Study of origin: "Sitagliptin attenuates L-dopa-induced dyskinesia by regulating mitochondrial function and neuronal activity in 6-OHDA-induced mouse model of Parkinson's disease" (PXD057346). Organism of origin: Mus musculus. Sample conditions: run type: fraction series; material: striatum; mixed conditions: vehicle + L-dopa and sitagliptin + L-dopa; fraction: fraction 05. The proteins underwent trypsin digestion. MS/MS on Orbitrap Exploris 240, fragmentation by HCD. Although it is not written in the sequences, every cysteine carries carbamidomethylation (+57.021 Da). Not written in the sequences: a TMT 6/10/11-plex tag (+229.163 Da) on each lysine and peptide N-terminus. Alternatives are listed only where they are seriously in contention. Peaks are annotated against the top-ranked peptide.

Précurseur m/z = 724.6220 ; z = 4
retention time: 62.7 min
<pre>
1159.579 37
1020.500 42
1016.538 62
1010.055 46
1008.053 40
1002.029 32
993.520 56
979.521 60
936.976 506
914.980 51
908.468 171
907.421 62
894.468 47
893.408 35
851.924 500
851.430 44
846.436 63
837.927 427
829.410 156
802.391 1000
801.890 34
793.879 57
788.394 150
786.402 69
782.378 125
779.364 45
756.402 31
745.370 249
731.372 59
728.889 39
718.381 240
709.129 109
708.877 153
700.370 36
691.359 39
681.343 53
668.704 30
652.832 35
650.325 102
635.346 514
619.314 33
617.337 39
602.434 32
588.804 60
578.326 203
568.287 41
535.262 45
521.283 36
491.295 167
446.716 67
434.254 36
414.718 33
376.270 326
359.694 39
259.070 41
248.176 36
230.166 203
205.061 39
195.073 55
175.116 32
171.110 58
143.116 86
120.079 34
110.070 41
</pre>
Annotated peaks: 376.270 = y1+ +K; 491.295 = y2+ +N[Deamidated]; 578.326 = y3+ +S; 635.346 = y4+ +G; 782.378 = y5+ +M[Oxidation]; 434.254 = b2+ +GF; 521.283 = b3+ +S; 650.325 = b4+ +E; 779.364 = b5+ +E; 907.421 = b6+ +Q; 1020.500 = b7+ +L; 588.804 = b8++ +R; 652.832 = b9++ +Q; 681.343 = b10++ +G; 745.370 = b11++ +Q; 802.391 = b12++ +N; 851.924 = b13++ +V; 908.468 = b14++ +I; 936.976 = b15++ +G; 993.520 = b16++ +L; 1159.579 = b19++ +QM[Oxidation]G; 617.337 = y4-H2O+; 718.381 = y5-CH4SO+; 846.436 = y6-CH4SO+; 893.408 = y6-NH3+; 446.716 = y6-H2O++; 1016.538 = y8-CH4SO+; 851.430 = y14-H2O++; 793.879 = b12-NH3++; 143.116 = internal IG-CO; 171.110 = internal IG; 205.061 = internal M[Oxidation]G; 120.079 = imm(F); 230.166 = whole tag
Proposed sequence: GFSEEQLRQGQNVIGLQM[Oxidation]GSN[Deamidated]K
Chance of being right: 99%
Molecular formula: C117[13C]8H205N33[15N]2O41S | Calculated mass: 2894.4962 Da | Cleavages seen: 20 of 21 | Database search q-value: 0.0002 | Taxon: Mus musculus | Neutral mass: 2894.459 Da | Order not fixed by the main ion series: G1-F2